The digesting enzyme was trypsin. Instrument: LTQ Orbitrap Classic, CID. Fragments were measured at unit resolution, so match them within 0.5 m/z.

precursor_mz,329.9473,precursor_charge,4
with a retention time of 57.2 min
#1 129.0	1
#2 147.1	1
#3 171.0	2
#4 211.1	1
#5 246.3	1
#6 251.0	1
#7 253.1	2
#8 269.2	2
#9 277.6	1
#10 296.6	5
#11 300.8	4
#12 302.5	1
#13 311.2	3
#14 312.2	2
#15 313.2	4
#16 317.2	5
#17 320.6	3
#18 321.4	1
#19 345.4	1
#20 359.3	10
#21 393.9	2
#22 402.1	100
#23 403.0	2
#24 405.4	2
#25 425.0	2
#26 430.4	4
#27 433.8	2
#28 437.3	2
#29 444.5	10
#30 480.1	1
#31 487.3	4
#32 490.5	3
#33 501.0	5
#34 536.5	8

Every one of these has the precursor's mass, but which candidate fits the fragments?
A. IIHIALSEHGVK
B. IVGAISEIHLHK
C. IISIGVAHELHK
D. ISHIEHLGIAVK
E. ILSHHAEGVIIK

Choice D (ISHIEHLGIAVK). b and y ions with a match: 4 for A, 2 for B, 2 for C, 15 for D and 3 for E.

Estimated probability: 99%
Labelled peaks: 300.8 y6++ | 317.2 y3 | 359.3 b6++ | 402.1 y11+++ | 430.4 y4 | 444.5 b8++ | 487.3 y5 | 490.5 y9++ | 501.0 b9++ | 536.5 b10++